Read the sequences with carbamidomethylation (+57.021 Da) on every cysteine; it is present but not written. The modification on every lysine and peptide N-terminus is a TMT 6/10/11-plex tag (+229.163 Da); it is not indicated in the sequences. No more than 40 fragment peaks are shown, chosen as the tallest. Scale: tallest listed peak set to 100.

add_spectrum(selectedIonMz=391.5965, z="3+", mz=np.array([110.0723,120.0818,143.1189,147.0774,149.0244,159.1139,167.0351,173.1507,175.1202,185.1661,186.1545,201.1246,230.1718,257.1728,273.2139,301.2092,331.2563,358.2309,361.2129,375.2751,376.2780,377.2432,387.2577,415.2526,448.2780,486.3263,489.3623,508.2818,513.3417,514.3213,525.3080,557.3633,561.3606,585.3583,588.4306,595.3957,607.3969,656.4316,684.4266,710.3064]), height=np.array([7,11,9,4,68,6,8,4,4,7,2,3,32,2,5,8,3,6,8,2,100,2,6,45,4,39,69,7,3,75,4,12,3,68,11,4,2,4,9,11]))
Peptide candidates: {"AGGVAVIK": "secure, 99%"}
Molecular formula: C48[13C]8H99N11[15N]2O13
Matched intensity: 72%
Backbone bonds with an ion: 7 of 7
Stretches of unproven order: none
Fragment ions: tag ion (230.1718), a1 (273.2139), b1 (301.2092), b2 (358.2309), y1 (376.2780), a3 (387.2577), b3 (415.2526), a4 (486.3263), y2 (489.3623), b4 (514.3213), a5 (557.3633), b5 (585.3583), y3 (588.4306), a6 (656.4316), b6 (684.4266)

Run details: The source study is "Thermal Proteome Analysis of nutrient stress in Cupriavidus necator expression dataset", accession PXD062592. Biological source: Cupriavidus necator H16. The sample: strain: H16; material: cells. Digest: trypsin. Tandem mass spectra were obtained on Q Exactive. Peaks come from MaxQuant's processed lists, in which most multiply charged fragments are given as 1+.